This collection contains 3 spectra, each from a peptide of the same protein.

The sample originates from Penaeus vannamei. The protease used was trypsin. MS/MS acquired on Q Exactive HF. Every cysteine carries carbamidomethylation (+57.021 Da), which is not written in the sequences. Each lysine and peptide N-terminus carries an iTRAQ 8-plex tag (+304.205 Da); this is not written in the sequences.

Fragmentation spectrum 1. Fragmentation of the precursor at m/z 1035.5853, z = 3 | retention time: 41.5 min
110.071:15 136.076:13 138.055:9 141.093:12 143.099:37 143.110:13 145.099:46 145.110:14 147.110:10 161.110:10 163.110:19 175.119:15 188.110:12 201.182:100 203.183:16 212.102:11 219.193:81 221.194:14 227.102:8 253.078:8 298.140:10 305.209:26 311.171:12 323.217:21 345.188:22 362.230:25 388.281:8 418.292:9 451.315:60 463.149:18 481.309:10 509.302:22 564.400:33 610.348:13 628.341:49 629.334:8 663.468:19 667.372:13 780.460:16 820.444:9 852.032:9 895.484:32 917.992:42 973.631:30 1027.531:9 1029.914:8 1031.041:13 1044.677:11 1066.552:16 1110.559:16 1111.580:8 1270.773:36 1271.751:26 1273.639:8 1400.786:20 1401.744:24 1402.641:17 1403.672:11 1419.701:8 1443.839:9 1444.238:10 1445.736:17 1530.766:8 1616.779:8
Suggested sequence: GFTGIDSQYEKPEAPNVVLK
Chance of being right: 99%
Peak assignments: 451.315 = y1 | 917.992 = b11^2 | 1270.773 = y9 | 564.400 = y2 | 895.484 = b6 | 973.631 = y6 | 362.230 = b1 | 509.302 = b2 | 663.468 = y3 | 1066.552 = b14^2 | 1110.559 = b8 | 780.460 = b5 | 610.348 = b3 | 1031.041 = b13^2 | 667.372 = b4 | 136.076 = imm Y | 311.171 = int PNV | 1044.677 = y7 | 298.140 = int PEA | 481.309 = a2 | 852.032 = y10^2 | 1029.914 = p-NH3^3 | 1273.639 = b9

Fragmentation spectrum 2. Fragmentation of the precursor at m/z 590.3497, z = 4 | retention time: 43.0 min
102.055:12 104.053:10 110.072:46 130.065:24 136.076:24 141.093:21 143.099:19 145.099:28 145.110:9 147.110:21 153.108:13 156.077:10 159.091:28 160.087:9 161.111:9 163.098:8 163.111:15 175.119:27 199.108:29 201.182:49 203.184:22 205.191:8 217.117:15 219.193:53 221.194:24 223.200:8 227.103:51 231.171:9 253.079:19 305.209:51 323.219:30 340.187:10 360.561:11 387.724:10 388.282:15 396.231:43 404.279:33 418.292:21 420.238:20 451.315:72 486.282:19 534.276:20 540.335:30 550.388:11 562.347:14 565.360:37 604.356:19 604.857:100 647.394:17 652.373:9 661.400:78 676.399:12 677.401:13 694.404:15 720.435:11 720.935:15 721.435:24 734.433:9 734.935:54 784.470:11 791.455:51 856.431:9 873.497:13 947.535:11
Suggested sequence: DNLKELFVPENK
Chance of being right: 99%
Peak assignments: 604.857 = b5^2 | 661.400 = b6^2 | 451.315 = y1 | 734.935 = b7^2 | 791.455 = y4 | 305.209 = intact tag | 396.231 = y4^2 | 565.360 = y2 | 540.335 = b4^2 | 420.238 = b1 | 534.276 = b2 | 694.404 = y3 | 873.497 = y5-NH3 | 676.399 = y3-H2O | 102.055 = imm E | 784.470 = b8^2 | 387.724 = y4-NH3^2

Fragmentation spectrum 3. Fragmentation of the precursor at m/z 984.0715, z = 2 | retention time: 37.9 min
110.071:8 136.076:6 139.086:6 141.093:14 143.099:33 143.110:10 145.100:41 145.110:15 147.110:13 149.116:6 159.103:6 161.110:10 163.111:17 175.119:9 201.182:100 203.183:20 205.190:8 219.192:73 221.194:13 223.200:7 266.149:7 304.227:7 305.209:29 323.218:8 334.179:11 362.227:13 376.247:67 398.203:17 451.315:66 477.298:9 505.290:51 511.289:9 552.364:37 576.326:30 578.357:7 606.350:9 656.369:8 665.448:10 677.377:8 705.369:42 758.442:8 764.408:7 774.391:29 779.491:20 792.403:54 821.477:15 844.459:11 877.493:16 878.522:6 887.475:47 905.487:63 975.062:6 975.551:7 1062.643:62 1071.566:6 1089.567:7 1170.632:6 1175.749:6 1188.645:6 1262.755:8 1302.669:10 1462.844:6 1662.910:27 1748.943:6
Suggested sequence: AEAESLPSVNITK
Chance of being right: 99%
Peak assignments: 376.247 = b1 | 451.315 = y1 | 905.487 = b6 | 1062.643 = y7 | 792.403 = b5 | 505.290 = b2 | 887.475 = b6-H2O | 705.369 = b4 | 552.364 = y2 | 576.326 = b3 | 774.391 = b5-H2O | 779.491 = y4 | 398.203 = int PSVN | 877.493 = a6 | 665.448 = y3 | 1302.669 = b10 | 511.289 = int PSVNI | 477.298 = a2 | 1262.755 = y9 | 677.377 = a4 | 764.408 = a5 | 975.551 = p-NH3^2 | 1089.567 = b8 | 1071.566 = b8-H2O | 975.062 = p-H2O^2 | 1462.844 = y11 | 1188.645 = b9 | 1170.632 = b9-H2O

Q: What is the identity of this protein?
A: Putative bifunctional 3 (C7M84_024579, A0A423U0M4).

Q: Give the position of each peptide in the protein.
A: GFTGIDSQYEKPEAPNVVLK (210-229), DNLKELFVPENK (258-269), AEAESLPSVNITK (275-287).

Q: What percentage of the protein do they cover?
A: Coverage 7% (45/650 residues).